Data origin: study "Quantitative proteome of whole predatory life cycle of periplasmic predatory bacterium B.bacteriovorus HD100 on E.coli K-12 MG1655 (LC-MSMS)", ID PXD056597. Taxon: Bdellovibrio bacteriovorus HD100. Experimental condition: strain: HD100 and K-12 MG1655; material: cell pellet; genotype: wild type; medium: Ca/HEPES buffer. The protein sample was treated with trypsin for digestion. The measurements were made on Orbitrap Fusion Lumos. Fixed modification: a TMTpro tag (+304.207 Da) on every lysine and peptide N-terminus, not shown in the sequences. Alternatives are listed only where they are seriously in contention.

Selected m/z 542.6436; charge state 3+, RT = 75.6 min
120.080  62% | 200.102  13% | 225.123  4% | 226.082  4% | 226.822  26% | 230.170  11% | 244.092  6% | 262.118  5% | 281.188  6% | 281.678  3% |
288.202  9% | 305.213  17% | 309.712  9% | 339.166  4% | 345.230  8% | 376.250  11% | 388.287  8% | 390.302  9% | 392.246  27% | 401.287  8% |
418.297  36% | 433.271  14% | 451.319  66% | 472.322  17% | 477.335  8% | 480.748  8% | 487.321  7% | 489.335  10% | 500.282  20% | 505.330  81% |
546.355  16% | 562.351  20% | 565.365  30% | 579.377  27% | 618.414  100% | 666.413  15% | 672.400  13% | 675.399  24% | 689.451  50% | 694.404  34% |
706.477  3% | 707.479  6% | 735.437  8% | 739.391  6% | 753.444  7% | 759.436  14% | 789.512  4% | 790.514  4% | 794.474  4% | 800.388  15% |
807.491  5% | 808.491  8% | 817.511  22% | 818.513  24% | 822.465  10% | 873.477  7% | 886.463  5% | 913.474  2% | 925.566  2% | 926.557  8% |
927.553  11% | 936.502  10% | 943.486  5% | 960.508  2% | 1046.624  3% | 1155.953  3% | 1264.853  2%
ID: LFTSNSEAAILR [99%]
Formula: C66[13C]7H121N17[15N]2O22
Monoisotopic mass: 1624.9109 Da
Precursor mass error: -1.2 ppm
Intensity explained: 26%
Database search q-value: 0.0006
Source protein: Pkn protein (pkn, Q6MIK7)
Position in protein: 225-236
Taxon: Bdellovibrio bacteriovorus
Observed mass: 1624.909 Da
Order not shown by the fragments: E7-A8, L11-R12
Fragment ions: 288.202 = y2; 401.287 = y3; 472.322 = y4; 672.400 = y6; 759.436 = y7; 873.477 = y8; 960.508 = y9; 418.297 = b1; 565.365 = b2; 666.413 = b3; 753.444 = b4; 943.486 = y9-NH3; 735.437 = b4-H2O; 936.502 = b6-H2O; 390.302 = a1; 120.080 = immonium F; 305.213 = intact tag